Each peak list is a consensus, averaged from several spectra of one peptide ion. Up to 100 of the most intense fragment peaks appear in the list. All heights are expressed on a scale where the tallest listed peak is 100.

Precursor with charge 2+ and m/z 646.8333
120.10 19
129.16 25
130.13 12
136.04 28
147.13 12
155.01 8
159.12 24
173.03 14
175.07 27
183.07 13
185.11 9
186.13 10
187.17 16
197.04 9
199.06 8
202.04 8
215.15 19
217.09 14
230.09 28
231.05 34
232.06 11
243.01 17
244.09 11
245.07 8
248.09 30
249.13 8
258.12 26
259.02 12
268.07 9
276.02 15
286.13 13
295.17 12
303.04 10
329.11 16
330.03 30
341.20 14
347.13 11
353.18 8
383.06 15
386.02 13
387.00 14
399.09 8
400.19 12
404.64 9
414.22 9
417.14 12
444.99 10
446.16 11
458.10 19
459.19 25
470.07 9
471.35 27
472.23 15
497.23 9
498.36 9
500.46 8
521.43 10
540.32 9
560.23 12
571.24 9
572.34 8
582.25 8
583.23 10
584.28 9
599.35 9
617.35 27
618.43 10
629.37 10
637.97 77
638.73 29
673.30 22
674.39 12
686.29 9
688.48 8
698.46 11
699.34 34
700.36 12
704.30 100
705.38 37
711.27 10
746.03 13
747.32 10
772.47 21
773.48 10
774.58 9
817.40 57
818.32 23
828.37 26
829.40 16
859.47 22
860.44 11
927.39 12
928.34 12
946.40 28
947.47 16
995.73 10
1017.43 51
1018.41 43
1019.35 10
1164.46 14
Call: QFAEISSINQR
Match confidence: 99%
PTMs: none | Monoisotopic mass: 1291.6521 Da | Explained intensity: 42% | Bonds covered: 9 of 10
Annotated peaks:
  120.10 Imm-F
  175.07 y1
  248.09 a2
  258.12 b2-H2O
  276.02 b2
  286.13 y2-NH3
  303.04 y2
  329.11 b3-H2O
  330.03 b3-NH3
  347.13 b3
  400.19 y3-NH3 or y7-H2O²⁺
  417.14 y3
  458.10 b4-H2O
  459.19 b4-NH3
  571.24 b5-H2O
  617.35 y5
  618.43 y5 M+1
  637.97 parent-H2O²⁺
  686.29 y6-H2O
  704.30 y6
  705.38 y6 M+1
  817.40 y7
  818.32 y7 M+1
  946.40 y8
  947.47 y8 M+1
  1017.43 y9
  1164.46 y10

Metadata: The sample originates from Zea mays. Fragmentation mode: HCD. Expect fragment mass errors of up to 0.5 m/z.